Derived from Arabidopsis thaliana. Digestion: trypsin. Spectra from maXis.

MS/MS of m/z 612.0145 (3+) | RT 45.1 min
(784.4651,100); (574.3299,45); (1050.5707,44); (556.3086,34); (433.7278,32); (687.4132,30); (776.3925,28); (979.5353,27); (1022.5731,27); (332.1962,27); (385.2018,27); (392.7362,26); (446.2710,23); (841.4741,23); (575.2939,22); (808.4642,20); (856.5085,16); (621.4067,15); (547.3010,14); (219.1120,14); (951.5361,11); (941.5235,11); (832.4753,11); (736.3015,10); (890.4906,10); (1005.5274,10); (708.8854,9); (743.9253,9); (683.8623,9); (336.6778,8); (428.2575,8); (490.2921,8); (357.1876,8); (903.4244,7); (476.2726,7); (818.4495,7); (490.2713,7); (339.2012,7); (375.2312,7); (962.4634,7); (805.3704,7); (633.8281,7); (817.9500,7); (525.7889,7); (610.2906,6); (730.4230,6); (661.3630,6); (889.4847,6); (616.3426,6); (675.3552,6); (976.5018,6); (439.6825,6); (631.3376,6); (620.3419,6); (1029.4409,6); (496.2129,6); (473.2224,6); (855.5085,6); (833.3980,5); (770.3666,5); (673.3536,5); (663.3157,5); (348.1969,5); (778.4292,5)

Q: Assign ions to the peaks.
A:
* 375.2312 = y3 +SLR
* 446.2710 = y4 +A
* 574.3299 = y5 +Q
* 687.4132 = y6 +L
* 784.4651 = y7 +P
* 392.7362 = y7(2+)
* 855.5085 = y8 +A
* 428.2575 = y8(2+)
* 808.4642 = y15(2+)
* 219.1120 = b2 +AF
* 575.2939 = b5 +EAR
* 336.6778 = b6(2+) +P
* 385.2018 = b7(2+) +P
* 433.7278 = b8(2+) +P
* 979.5353 = b9 +L
* 490.2713 = b9(2+)
* 1050.5707 = b10 +A
* 525.7889 = b10(2+)
* 547.3010 = a5
* 951.5361 = a9
* 1022.5731 = a10
* 339.2012 = int(PLQ)
* 357.1876 = int(EAR)

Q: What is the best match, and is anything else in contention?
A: AFEARPPPLAPLQASLR [0.99]

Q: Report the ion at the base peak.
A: The peak at m/z 784.4651 comes from y7, that is, the last 7 residues (PLQASLR), charge 1+.

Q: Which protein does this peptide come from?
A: BTB/POZ domain-containing protein At2g04740 (At2g04740, Q9SJ85), residues 120 to 136; it is shared, with other genes numbering 2.

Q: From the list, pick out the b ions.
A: b2, b5, b6, b7, b8, b9 and b10.

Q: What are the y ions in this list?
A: y3, y4, y5, y6, y7, y8 and y15.